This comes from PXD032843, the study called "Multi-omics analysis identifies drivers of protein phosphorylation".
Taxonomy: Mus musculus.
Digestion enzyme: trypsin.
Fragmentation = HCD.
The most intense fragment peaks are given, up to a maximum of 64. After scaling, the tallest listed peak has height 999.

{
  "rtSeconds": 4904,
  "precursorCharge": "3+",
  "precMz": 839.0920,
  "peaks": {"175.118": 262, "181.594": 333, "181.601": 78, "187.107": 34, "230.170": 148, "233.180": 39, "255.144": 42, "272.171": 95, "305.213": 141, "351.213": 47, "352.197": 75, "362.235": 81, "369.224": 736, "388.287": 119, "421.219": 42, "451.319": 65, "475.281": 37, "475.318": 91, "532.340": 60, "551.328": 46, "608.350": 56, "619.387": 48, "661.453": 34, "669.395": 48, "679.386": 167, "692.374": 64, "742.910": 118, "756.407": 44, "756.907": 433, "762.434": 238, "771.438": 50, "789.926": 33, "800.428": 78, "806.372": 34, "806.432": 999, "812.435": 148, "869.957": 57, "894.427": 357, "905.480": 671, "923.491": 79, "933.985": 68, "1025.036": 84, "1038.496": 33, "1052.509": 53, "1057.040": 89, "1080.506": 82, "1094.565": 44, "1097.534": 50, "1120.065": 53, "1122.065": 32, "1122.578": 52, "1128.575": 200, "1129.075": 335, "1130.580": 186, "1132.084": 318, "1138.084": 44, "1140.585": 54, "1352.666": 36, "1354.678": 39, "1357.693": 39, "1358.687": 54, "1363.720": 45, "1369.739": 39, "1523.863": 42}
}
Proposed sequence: (tmtpro)-GLGC(cam)SDWK(tmtpro)PEAGLS(ph)PPR (99%)
Precursor mass error: -1.8 ppm; Bond coverage: 13 of 16; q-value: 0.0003; Species: Mus musculus; Residues the ladder does not order: S5-D6, P9-E10, L13-S14
Fragment ions:
175.12 y_1
272.17 y_2
369.22 y_3
362.24 b_1
475.32 b_2
532.34 b_3
692.37 b_4
894.43 b_6
1080.51 b_7
756.91 b_8(2+)
869.96 b_10(2+)
905.48 b_11(2+)
933.99 b_12(2+)
255.14 y_2-NH3
351.21 y_3-H2O
352.20 y_3-NH3
551.33 y_5-H3PO4
608.35 y_6-H3PO4
679.39 y_7-H3PO4
669.40 y_10-H3PO4(2+)
1523.86 y_11-H3PO4
762.43 y_11-H3PO4(2+)
1025.04 b_14-H3PO4(2+)
1052.51 a_7
806.43 prec-H3PO4(3+)
619.39 internal WK(tmtpro)
305.21 whole tag